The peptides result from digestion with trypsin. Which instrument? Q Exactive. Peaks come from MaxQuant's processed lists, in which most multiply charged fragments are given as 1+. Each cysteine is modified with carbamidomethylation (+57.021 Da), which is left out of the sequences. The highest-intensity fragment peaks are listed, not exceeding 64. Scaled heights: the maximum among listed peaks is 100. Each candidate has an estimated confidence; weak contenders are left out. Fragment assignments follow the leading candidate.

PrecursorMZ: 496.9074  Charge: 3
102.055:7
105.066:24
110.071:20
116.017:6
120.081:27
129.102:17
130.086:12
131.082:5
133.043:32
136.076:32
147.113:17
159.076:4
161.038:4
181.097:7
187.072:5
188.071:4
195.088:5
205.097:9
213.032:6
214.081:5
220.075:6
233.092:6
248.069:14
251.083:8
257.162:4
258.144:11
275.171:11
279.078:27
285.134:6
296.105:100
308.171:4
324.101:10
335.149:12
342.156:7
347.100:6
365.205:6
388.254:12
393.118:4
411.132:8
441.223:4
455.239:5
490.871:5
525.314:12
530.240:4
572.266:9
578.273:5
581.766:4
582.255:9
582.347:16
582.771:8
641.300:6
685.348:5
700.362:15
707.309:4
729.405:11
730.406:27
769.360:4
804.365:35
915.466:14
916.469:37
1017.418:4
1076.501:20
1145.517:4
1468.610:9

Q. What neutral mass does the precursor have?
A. A neutral mass of 1487.700 Da follows from (m/z − 1.00728) × 3.

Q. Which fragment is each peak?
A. y2 at 335.149, y4 at 578.273, y5 at 707.309, y6 at 804.365, b2 at 285.134, b4 at 441.223, b5 at 572.266, b6 at 685.348, imm(E) at 102.055, imm(H) at 110.071, imm(F) at 120.081, imm(C(cam)) at 133.043

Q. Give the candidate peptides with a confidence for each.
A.
- HFVGMLPEKDCR | 0.99

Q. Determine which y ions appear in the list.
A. y2, y4, y5 and y6.

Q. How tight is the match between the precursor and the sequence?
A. Expected m/z 496.9077; deviation -0.7 ppm.

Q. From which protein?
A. Destrin (DSTN, P60981), residues 70 to 81.

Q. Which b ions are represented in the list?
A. b2, b4, b5 and b6.